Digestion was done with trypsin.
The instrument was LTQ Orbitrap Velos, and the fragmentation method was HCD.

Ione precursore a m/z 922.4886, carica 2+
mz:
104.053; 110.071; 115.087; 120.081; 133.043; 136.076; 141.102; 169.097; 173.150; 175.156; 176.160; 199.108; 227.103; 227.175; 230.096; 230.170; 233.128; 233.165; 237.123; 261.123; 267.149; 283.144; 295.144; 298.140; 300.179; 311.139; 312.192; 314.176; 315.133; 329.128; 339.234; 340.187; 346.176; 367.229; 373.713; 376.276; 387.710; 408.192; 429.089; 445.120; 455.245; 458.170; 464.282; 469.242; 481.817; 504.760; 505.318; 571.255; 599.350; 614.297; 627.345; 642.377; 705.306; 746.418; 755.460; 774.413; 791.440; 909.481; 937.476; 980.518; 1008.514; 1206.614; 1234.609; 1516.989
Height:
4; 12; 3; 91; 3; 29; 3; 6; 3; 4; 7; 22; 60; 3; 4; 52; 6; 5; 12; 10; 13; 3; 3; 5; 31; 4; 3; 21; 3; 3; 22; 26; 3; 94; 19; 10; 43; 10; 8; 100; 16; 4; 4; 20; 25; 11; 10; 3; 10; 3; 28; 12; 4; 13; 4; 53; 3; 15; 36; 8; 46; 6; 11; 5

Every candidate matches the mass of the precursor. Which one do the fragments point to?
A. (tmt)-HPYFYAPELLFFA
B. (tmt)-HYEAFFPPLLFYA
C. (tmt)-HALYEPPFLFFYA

The answer is A.

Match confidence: very high
Assigned peaks: 237.123 -> y2, 367.229 -> b1, 464.282 -> b2, 627.345 -> b3, 774.413 -> b4, 937.476 -> b5, 1008.514 -> b6, 504.760 -> b6²⁺, 1234.609 -> b8, 339.234 -> a1, 599.350 -> a3, 746.418 -> a4, 909.481 -> a5, 980.518 -> a6, 1206.614 -> a8, 141.102 -> internal AP-CO, 169.097 -> internal AP, 199.108 -> internal PE-CO, 227.103 -> internal PE, 227.175 -> internal LL, 233.128 -> internal PY-CO, 261.123 -> internal PY, 267.149 -> internal FF-CO, 283.144 -> internal YF-CO, 295.144 -> internal FF, 298.140 -> internal APE, 311.139 -> internal YF, 340.187 -> internal PEL, 408.192 -> internal PYF, 571.255 -> internal PYFY, 110.071 -> H immonium, 120.081 -> F immonium, 136.076 -> Y immonium, 230.170 -> cleaved tag